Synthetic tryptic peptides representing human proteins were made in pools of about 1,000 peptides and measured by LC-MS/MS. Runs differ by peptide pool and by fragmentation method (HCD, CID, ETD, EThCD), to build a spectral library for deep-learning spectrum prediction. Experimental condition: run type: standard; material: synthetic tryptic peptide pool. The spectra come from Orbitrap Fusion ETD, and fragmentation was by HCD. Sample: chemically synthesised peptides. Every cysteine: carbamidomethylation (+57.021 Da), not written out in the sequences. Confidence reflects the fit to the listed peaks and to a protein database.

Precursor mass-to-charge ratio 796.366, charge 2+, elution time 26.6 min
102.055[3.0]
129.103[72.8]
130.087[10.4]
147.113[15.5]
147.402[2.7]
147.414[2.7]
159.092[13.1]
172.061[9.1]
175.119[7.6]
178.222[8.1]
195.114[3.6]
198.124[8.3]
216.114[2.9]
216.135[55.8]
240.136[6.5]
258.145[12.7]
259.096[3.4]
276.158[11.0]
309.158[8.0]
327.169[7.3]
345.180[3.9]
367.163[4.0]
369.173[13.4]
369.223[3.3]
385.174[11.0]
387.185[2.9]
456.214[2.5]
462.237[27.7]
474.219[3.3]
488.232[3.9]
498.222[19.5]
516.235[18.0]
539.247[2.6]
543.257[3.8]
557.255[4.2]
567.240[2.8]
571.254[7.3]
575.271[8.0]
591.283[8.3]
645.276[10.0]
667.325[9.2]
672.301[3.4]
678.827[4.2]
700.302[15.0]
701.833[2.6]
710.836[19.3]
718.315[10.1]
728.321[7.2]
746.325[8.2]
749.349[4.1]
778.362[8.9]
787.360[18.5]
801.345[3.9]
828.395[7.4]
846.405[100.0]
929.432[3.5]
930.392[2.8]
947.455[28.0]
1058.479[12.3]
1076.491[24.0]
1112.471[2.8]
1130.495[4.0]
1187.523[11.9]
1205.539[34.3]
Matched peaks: {"102.06": "immonium E", "129.10": "y_1-H2O", "130.09": "y_1-NH3", "147.11": "y_1", "159.09": "immonium W", "172.06": "b_1", "198.12": "internal-SK-H2O", "216.14": "internal-SK", "258.15": "y_2-H2O", "259.10": "b_2", "276.16": "y_2", "327.17": "internal-SKE-H2O", "345.18": "internal-SKE", "369.17": "b_3-H2O", "385.17": "internal-ETPG", "387.19": "b_3", "462.24": "y_3", "474.22": "internal-SKEE", "488.23": "a_4", "498.22": "b_4-H2O", "516.24": "b_4", "571.25": "internal-PGTEW", "591.28": "y_4", "645.28": "b_5", "667.33": "y_11(2+)", "700.30": "internal-PGTEWE", "701.83": "y_12-H2O(2+)", "710.84": "y_12(2+)", "728.32": "b_6-H2O", "746.33": "b_6", "749.35": "y_6", "787.36": "precursor-H2O(2+)", "828.40": "y_7-H2O", "846.41": "y_7", "929.43": "y_8-H2O", "947.46": "y_8", "1058.48": "y_9-H2O", "1076.49": "y_9", "1112.47": "b_10-H2O", "1130.50": "b_10", "1187.52": "y_10-H2O", "1205.54": "y_10"}
Suggested sequence: [Acetyl]-ESKEETPGTEWEK
Estimated confidence: strong, 90%
Mods: acetylation on the N-terminus; Calculated monoisotopic mass: 1590.7049 Da; Explained intensity: 86%; Backbone bonds with an ion: 11 of 12; Precursor neutral mass: 1590.717 Da